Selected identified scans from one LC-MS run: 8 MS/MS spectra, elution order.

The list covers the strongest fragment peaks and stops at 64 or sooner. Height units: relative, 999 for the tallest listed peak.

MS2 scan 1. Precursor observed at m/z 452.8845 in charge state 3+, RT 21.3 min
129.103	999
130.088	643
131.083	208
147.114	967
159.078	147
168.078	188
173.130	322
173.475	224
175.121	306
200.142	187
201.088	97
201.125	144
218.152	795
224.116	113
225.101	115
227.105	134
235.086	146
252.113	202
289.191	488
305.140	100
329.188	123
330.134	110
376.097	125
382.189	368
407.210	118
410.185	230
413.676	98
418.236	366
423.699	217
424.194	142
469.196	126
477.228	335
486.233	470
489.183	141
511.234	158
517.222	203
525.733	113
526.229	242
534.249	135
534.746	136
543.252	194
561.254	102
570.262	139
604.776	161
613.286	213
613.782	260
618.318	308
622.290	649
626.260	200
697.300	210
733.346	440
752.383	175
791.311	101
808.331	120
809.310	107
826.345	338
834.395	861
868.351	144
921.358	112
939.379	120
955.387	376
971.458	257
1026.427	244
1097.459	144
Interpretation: ISANHTDAEEAAK
Confidence: 99%
Monoisotopic mass: 1355.6317 Da | Intensity explained: 66% | Bonds covered: 11 of 12 | Measured neutral mass: 1355.632 Da
Fragment matches:
129.103	999	y1-H2O
130.088	643	y1-NH3
131.083	208	internal-SA-CO
147.114	967	y1
159.078	147	internal-SA
168.078	188	?
173.130	322	a2
173.475	224	?
175.121	306	?
200.142	187	y2-H2O
201.088	97	internal-AE
201.125	144	b2
218.152	795	y2
224.116	113	internal-NH-CO
225.101	115	?
227.105	134	?
235.086	146	?
252.113	202	internal-NH
289.191	488	y3
305.140	100	?
329.188	123	?
330.134	110	internal-AEE
376.097	125	?
382.189	368	?
407.210	118	?
410.185	230	internal-SANH
413.676	98	?
418.236	366	y4
423.699	217	?
424.194	142	?
469.196	126	?
477.228	335	y9-H2O 2+
486.233	470	y9 2+
489.183	141	?
511.234	158	?
517.222	203	?
525.733	113	b10-H2O 2+
526.229	242	b10-NH3 2+
534.249	135	y10-H2O 2+
534.746	136	b10 2+
543.252	194	y10 2+
561.254	102	b11-H2O 2+
570.262	139	b11 2+
604.776	161	?
613.286	213	y12-H2O 2+
613.782	260	y12-NH3 2+
618.318	308	y6
622.290	649	y12 2+
626.260	200	?
697.300	210	?
733.346	440	y7
752.383	175	?
791.311	101	?
808.331	120	?
809.310	107	?
826.345	338	?
834.395	861	y8
868.351	144	?
921.358	112	?
939.379	120	?
955.387	376	?
971.458	257	y9
1026.427	244	?
1097.459	144	?

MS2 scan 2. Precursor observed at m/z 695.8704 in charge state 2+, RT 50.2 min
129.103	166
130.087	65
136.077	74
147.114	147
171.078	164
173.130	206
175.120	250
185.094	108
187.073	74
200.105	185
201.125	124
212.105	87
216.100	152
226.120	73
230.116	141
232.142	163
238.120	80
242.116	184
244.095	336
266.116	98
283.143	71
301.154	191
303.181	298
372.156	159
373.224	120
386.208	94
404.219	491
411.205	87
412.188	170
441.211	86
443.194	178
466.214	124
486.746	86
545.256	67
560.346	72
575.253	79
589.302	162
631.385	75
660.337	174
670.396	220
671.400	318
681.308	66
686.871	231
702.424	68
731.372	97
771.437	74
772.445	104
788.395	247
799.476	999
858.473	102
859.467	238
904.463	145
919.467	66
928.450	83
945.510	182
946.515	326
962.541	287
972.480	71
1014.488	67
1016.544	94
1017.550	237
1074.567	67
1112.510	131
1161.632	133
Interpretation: QTAQYPAANSLVK
Confidence: 99%
Monoisotopic mass: 1389.7252 Da | Intensity explained: 34% | Bonds covered: 8 of 12 | Measured neutral mass: 1389.726 Da
Fragment matches:
129.103	166	y1-H2O
130.087	65	y1-NH3
136.077	74	immonium Y
147.114	147	y1
171.078	164	?
173.130	206	?
175.120	250	?
185.094	108	?
187.073	74	?
200.105	185	?
201.125	124	?
212.105	87	b2-H2O
216.100	152	?
226.120	73	?
230.116	141	b2
232.142	163	?
238.120	80	?
242.116	184	?
244.095	336	?
266.116	98	?
283.143	71	b3-H2O
301.154	191	b3
303.181	298	?
372.156	159	?
373.224	120	?
386.208	94	internal-ANSL
404.219	491	?
411.205	87	b4-H2O
412.188	170	b4-NH3
441.211	86	internal-PAANS
443.194	178	?
466.214	124	?
486.746	86	?
545.256	67	?
560.346	72	y5
575.253	79	b5-NH3
589.302	162	?
631.385	75	y6
660.337	174	?
670.396	220	?
671.400	318	?
681.308	66	?
686.871	231	precursor-H2O 2+
702.424	68	y7
731.372	97	?
771.437	74	?
772.445	104	?
788.395	247	?
799.476	999	y8
858.473	102	?
859.467	238	?
904.463	145	?
919.467	66	?
928.450	83	?
945.510	182	y9-NH3
946.515	326	?
962.541	287	y9
972.480	71	?
1014.488	67	?
1016.544	94	?
1017.550	237	?
1074.567	67	?
1112.510	131	?
1161.632	133	y11

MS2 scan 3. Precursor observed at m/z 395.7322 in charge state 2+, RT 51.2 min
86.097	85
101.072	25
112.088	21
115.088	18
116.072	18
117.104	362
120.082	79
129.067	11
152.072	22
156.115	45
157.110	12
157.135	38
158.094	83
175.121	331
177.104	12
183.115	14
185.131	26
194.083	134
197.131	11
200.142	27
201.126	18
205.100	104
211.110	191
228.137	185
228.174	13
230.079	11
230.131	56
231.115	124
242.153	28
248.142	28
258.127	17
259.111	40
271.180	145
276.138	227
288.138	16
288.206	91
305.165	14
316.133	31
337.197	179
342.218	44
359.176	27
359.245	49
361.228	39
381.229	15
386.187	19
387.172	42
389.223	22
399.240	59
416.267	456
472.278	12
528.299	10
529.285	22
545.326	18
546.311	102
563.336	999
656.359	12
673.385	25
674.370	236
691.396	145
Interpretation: VQFGALR
Confidence: 99%
Monoisotopic mass: 789.4497 Da | Intensity explained: 74% | Bonds covered: 6 of 6 | Measured neutral mass: 789.450 Da
Fragment matches:
86.097	85	immonium L/I
101.072	25	immonium Q
112.088	21	immonium R-NH3
115.088	18	?
116.072	18	?
117.104	362	?
120.082	79	immonium F
129.067	11	internal-GA
152.072	22	?
156.115	45	?
157.110	12	y1-H2O
157.135	38	internal-AL-CO
158.094	83	y1-NH3
175.121	331	y1
177.104	12	internal-FG-CO
183.115	14	?
185.131	26	internal-AL
194.083	134	?
197.131	11	?
200.142	27	a2
201.126	18	?
205.100	104	internal-FG
211.110	191	b2-NH3
228.137	185	b2
228.174	13	?
230.079	11	?
230.131	56	?
231.115	124	?
242.153	28	internal-GAL
248.142	28	internal-QF-CO
258.127	17	?
259.111	40	?
271.180	145	y2-NH3
276.138	227	internal-QF
288.138	16	?
288.206	91	y2
305.165	14	?
316.133	31	?
337.197	179	?
342.218	44	y3-NH3
359.176	27	?
359.245	49	y3
361.228	39	?
381.229	15	?
386.187	19	?
387.172	42	?
389.223	22	internal-FGAL
399.240	59	y4-NH3
416.267	456	y4
472.278	12	?
528.299	10	?
529.285	22	?
545.326	18	?
546.311	102	y5-NH3
563.336	999	y5
656.359	12	?
673.385	25	?
674.370	236	y6-NH3
691.396	145	y6

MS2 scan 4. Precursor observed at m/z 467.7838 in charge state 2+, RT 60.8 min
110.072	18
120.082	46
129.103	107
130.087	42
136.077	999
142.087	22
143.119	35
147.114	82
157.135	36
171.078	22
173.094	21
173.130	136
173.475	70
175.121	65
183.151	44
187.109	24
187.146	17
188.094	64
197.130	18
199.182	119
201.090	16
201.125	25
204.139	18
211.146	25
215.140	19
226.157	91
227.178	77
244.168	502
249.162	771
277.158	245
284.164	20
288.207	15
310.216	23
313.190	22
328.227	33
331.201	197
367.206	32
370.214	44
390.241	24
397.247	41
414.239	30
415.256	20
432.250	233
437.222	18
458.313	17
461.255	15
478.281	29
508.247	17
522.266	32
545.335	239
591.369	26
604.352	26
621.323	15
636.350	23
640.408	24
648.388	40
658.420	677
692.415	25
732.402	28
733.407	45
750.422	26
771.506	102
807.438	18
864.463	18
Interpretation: YLLITSPK
Confidence: 99%
Monoisotopic mass: 933.5535 Da | Intensity explained: 79% | Bonds covered: 7 of 7 | Measured neutral mass: 933.553 Da
Fragment matches:
110.072	18	?
120.082	46	?
129.103	107	y1-H2O
130.087	42	y1-NH3
136.077	999	immonium Y
142.087	22	?
143.119	35	?
147.114	82	y1
157.135	36	?
171.078	22	?
173.094	21	?
173.130	136	?
173.475	70	?
175.121	65	?
183.151	44	?
187.109	24	?
187.146	17	internal-IT-CO
188.094	64	?
197.130	18	internal-IT-H2O
199.182	119	internal-LL-CO
201.090	16	?
201.125	25	?
204.139	18	?
211.146	25	?
215.140	19	internal-IT
226.157	91	y2-H2O
227.178	77	internal-LL
244.168	502	y2
249.162	771	a2
277.158	245	b2
284.164	20	?
288.207	15	?
310.216	23	internal-LIT-H2O
313.190	22	y3-H2O
328.227	33	internal-LIT
331.201	197	y3
367.206	32	?
370.214	44	?
390.241	24	b3
397.247	41	?
414.239	30	y4-H2O
415.256	20	?
432.250	233	y4
437.222	18	?
458.313	17	?
461.255	15	?
478.281	29	?
508.247	17	?
522.266	32	?
545.335	239	y5
591.369	26	?
604.352	26	?
621.323	15	?
636.350	23	?
640.408	24	y6-H2O
648.388	40	?
658.420	677	y6
692.415	25	?
732.402	28	?
733.407	45	?
750.422	26	?
771.506	102	y7
807.438	18	?
864.463	18	?

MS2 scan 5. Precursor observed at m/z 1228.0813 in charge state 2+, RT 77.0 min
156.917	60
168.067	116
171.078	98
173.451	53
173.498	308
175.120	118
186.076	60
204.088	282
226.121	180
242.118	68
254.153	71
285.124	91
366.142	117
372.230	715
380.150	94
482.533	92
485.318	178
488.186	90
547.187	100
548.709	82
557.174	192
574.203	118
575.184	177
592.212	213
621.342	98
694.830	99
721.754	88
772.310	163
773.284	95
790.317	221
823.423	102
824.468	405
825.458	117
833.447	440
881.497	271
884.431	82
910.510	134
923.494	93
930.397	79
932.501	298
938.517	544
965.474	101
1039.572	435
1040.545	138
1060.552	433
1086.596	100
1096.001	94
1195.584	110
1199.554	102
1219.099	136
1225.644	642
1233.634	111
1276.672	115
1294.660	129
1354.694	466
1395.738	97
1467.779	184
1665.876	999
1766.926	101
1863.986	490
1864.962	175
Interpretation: C(+58.01)SATGNPTPTLEWTGGPGGQLPQK
Confidence: 90%
Monoisotopic mass: 2454.1485 Da | Intensity explained: 62% | Bonds covered: 12 of 23 | Measured neutral mass: 2454.148 Da
Fragment matches:
156.917	60	?
168.067	116	?
171.078	98	?
173.451	53	?
173.498	308	?
175.120	118	?
186.076	60	?
204.088	282	?
226.121	180	internal-PQ
242.118	68	?
254.153	71	?
285.124	91	?
366.142	117	?
372.230	715	y3
380.150	94	?
482.533	92	?
485.318	178	y4
488.186	90	?
547.187	100	?
548.709	82	?
557.174	192	?
574.203	118	b6-H2O
575.184	177	b6-NH3
592.212	213	b6
621.342	98	?
694.830	99	?
721.754	88	?
772.310	163	b8-H2O
773.284	95	b8-NH3
790.317	221	b8
823.423	102	?
824.468	405	y8
825.458	117	?
833.447	440	y16 2+
881.497	271	y9
884.431	82	?
910.510	134	?
923.494	93	y18-H2O 2+
930.397	79	?
932.501	298	y18 2+
938.517	544	y10
965.474	101	?
1039.572	435	y11
1040.545	138	?
1060.552	433	?
1086.596	100	?
1096.001	94	?
1195.584	110	?
1199.554	102	?
1219.099	136	precursor-H2O 2+
1225.644	642	y12
1233.634	111	?
1276.672	115	?
1294.660	129	?
1354.694	466	y13
1395.738	97	?
1467.779	184	y14
1665.876	999	y16
1766.926	101	y17
1863.986	490	y18
1864.962	175	?

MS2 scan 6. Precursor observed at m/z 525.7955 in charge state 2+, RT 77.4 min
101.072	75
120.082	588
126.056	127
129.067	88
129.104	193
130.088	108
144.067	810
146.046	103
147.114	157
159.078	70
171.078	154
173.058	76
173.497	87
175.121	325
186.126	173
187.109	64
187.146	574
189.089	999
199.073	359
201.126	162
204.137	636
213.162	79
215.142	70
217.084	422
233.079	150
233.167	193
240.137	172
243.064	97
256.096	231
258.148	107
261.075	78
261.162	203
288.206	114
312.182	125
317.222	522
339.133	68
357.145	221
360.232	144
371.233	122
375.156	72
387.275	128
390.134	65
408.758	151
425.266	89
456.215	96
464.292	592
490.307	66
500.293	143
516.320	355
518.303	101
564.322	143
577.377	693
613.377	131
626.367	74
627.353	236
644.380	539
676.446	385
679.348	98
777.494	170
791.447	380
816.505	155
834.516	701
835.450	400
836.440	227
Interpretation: DTGTVLFLGK
Confidence: 99%
Monoisotopic mass: 1049.5757 Da | Intensity explained: 59% | Bonds covered: 8 of 9 | Measured neutral mass: 1049.576 Da
Fragment matches:
101.072	75	?
120.082	588	immonium F
126.056	127	?
129.067	88	?
129.104	193	y1-H2O
130.088	108	y1-NH3
144.067	810	?
146.046	103	?
147.114	157	y1
159.078	70	internal-TG
171.078	154	?
173.058	76	?
173.497	87	?
175.121	325	?
186.126	173	y2-H2O
187.109	64	y2-NH3
187.146	574	?
189.089	999	a2
199.073	359	b2-H2O
201.126	162	internal-TV
204.137	636	y2
213.162	79	internal-VL
215.142	70	?
217.084	422	b2
233.079	150	?
233.167	193	internal-LF-CO
240.137	172	internal-GTV-H2O
243.064	97	?
256.096	231	b3-H2O
258.148	107	internal-GTV
261.075	78	?
261.162	203	internal-LF
288.206	114	?
312.182	125	?
317.222	522	y3
339.133	68	?
357.145	221	b4-H2O
360.232	144	internal-VLF
371.233	122	internal-GTVL
375.156	72	b4
387.275	128	?
390.134	65	?
408.758	151	y8-H2O 2+
425.266	89	?
456.215	96	b5-H2O
464.292	592	y4
490.307	66	?
500.293	143	?
516.320	355	?
518.303	101	?
564.322	143	?
577.377	693	y5
613.377	131	?
626.367	74	?
627.353	236	?
644.380	539	?
676.446	385	y6
679.348	98	?
777.494	170	y7
791.447	380	?
816.505	155	y8-H2O
834.516	701	y8
835.450	400	?
836.440	227	?

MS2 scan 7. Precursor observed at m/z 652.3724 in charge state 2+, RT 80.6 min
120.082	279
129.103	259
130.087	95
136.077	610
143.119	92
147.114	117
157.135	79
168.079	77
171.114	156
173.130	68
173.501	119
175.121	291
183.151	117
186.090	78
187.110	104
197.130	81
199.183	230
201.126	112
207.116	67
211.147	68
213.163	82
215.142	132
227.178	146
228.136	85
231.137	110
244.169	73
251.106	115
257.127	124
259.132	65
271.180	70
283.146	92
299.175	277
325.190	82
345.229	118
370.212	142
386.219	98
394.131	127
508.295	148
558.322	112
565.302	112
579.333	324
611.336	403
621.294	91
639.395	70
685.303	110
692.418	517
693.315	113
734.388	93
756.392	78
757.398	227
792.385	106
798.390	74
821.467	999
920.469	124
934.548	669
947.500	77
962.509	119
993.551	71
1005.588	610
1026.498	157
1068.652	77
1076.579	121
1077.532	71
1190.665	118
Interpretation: LGQALELAYGLR
Confidence: 99%
Monoisotopic mass: 1302.7296 Da | Intensity explained: 50% | Bonds covered: 10 of 11 | Measured neutral mass: 1302.730 Da
Fragment matches:
120.082	279	?
129.103	259	?
130.087	95	?
136.077	610	immonium Y
143.119	92	a2
147.114	117	?
157.135	79	?
168.079	77	?
171.114	156	b2
173.130	68	?
173.501	119	?
175.121	291	y1
183.151	117	?
186.090	78	internal-GQ
187.110	104	?
197.130	81	?
199.183	230	?
201.126	112	?
207.116	67	?
211.147	68	?
213.163	82	?
215.142	132	?
227.178	146	?
228.136	85	?
231.137	110	?
244.169	73	?
251.106	115	?
257.127	124	internal-GQA
259.132	65	?
271.180	70	a3
283.146	92	?
299.175	277	b3
325.190	82	?
345.229	118	y3
370.212	142	b4
386.219	98	?
394.131	127	?
508.295	148	y4
558.322	112	y10-H2O 2+
565.302	112	?
579.333	324	y5
611.336	403	?
621.294	91	?
639.395	70	?
685.303	110	?
692.418	517	y6
693.315	113	?
734.388	93	?
756.392	78	?
757.398	227	?
792.385	106	?
798.390	74	?
821.467	999	y7
920.469	124	?
934.548	669	y8
947.500	77	?
962.509	119	?
993.551	71	?
1005.588	610	y9
1026.498	157	?
1068.652	77	?
1076.579	121	?
1077.532	71	?
1190.665	118	y11

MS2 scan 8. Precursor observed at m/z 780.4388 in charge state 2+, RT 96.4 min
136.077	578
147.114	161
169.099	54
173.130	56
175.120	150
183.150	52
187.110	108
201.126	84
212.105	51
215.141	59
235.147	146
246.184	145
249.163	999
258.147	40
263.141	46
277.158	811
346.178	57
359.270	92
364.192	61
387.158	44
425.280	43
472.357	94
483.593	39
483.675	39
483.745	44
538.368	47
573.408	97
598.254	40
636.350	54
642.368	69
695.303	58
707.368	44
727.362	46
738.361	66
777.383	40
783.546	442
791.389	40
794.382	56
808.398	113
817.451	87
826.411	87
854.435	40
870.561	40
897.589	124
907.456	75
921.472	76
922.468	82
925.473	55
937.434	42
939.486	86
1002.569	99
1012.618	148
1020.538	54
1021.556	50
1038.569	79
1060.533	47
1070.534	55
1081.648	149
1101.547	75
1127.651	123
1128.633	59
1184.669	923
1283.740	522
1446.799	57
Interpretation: IYVGDDNPLTLIVK
Confidence: 99%
Monoisotopic mass: 1558.8607 Da | Intensity explained: 69% | Bonds covered: 12 of 13 | Measured neutral mass: 1558.863 Da
Fragment matches:
136.077	578	immonium Y
147.114	161	y1
169.099	54	?
173.130	56	?
175.120	150	?
183.150	52	?
187.110	108	?
201.126	84	?
212.105	51	internal-NP
215.141	59	internal-LT
235.147	146	internal-YV-CO
246.184	145	y2
249.163	999	a2
258.147	40	?
263.141	46	internal-YV
277.158	811	b2
346.178	57	?
359.270	92	y3
364.192	61	?
387.158	44	internal-VGDD
425.280	43	internal-PLTL
472.357	94	y4
483.593	39	?
483.675	39	?
483.745	44	?
538.368	47	internal-PLTLI
573.408	97	y5
598.254	40	?
636.350	54	?
642.368	69	y12 2+
695.303	58	?
707.368	44	?
727.362	46	?
738.361	66	?
777.383	40	?
783.546	442	y7
791.389	40	?
794.382	56	?
808.398	113	?
817.451	87	?
826.411	87	?
854.435	40	?
870.561	40	?
897.589	124	y8
907.456	75	?
921.472	76	?
922.468	82	?
925.473	55	?
937.434	42	?
939.486	86	?
1002.569	99	?
1012.618	148	y9
1020.538	54	?
1021.556	50	?
1038.569	79	?
1060.533	47	?
1070.534	55	b10-H2O
1081.648	149	?
1101.547	75	?
1127.651	123	y10
1128.633	59	?
1184.669	923	y11
1283.740	522	y12
1446.799	57	y13

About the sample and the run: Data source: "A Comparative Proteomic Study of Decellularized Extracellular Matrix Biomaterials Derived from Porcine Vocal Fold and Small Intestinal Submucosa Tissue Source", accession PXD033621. Species sampled: Sus scrofa. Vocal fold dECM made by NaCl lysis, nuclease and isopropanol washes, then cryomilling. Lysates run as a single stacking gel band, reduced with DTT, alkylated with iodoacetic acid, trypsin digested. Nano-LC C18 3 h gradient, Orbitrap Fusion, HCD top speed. Conditions of this sample: material: small intestinal submucosa; treatment: decellularized (commercial). enzyme=trypsin. Data acquired on Orbitrap Fusion.